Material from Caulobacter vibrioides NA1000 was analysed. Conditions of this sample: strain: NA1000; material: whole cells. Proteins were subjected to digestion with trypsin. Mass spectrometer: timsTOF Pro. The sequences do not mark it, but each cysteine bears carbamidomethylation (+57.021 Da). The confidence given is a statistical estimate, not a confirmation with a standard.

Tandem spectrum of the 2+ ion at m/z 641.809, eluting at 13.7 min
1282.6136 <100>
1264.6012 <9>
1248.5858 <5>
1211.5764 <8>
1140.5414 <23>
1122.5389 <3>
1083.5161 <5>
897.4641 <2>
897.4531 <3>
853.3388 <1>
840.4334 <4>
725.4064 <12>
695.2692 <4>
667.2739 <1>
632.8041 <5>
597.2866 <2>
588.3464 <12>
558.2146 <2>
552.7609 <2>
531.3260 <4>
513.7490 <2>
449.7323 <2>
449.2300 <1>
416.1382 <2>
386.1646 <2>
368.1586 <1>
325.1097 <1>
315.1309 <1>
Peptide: AAGGEGDHGTALAR - very strong, 99%
Modifications: none
Monoisotopic mass: 1281.6062 Da
Backbone bonds with an ion: 10 of 13
Measured neutral mass: 1281.603 Da
Ion assignments: 315.1309 [int. AGGE], 368.1586 [b5-H2O], 386.1646 [b5], 449.2300 [y9++], 513.7490 [y10++], 531.3260 [y5], 558.2146 [b7], 588.3464 [y6], 597.2866 [y13-H2O++], 632.8041 [parent-H2O++], 667.2739 [a8], 695.2692 [b8], 725.4064 [y7], 840.4334 [y8], 853.3388 [b10], 897.4531 [y9], 1083.5161 [y11], 1122.5389 [y12-H2O], 1140.5414 [y12], 1211.5764 [y13], 1282.6136 [parent]